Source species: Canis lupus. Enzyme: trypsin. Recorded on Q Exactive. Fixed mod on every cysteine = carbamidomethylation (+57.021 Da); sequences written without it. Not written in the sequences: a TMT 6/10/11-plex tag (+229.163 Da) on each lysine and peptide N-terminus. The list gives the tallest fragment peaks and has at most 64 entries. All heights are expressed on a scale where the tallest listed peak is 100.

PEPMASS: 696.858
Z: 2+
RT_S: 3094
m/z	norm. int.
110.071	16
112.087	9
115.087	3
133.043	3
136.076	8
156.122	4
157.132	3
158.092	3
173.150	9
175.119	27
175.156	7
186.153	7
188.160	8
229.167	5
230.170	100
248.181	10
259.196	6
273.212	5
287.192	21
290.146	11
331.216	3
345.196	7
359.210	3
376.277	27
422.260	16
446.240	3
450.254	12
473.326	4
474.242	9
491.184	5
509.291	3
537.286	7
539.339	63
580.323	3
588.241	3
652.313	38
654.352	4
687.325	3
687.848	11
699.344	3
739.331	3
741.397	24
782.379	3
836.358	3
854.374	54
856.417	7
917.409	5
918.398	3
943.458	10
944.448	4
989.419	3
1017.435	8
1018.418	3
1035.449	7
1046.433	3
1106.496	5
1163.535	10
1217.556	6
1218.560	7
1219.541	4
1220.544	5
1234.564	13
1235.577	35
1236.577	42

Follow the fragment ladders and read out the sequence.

Neutral mass 1391.701 Da (precursor m/z 696.858, 2+).

y ions read from the C-terminal end; the starting point is water plus a proton (19.018):
y1 376.277: +357.259 = K(+229.16)
y2 539.339: +163.062 = Y
y4 741.397: +202.058 = a gap that may be A + M, or D + S (this step gives no order)
y5 856.417: +115.020 = D
y6 943.458: +87.041 = S
Interval from the last y ion to the full peptide (MH+): 449.25 = a gap that may be G + Y, after taking off the terminal +229.16 (this step gives no order)

b ladder from the N-terminus, baseline proton = 1.007:
b1 287.192: +286.185 = G with the terminal +229.16
b2 450.254: +163.062 = Y
b3 537.286: +87.032 = S
b4 652.313: +115.027 = D
b6 854.374: +202.061 = a gap that may be A + M, or D + S (this step gives no order)
b7 1017.435: +163.061 = Y
The gap from the last b ion to the whole peptide (MH+, less water) is 357.26, which corresponds to K(+229.16)

What the steps support is GYSD[202.061]YK; they leave the rest open.

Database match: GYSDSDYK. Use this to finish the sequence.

SD weighs 202.059, for the gap of 202.061.
The whole peptide comes to 1391.697 Da, against 1391.701 measured.

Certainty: 0.99
Fragment ions: 136.076 is immonium Y; 230.170 is intact tag; 259.196 is a1; 287.192 is b1; 376.277 is y1; 422.260 is a2; 450.254 is b2; 509.291 is a3; 537.286 is b3; 539.339 is y2; 652.313 is b4; 687.848 is prec-H2O++; 741.397 is y4; 836.358 is b6-H2O; 854.374 is b6; 856.417 is y5; 943.458 is y6; 1017.435 is b7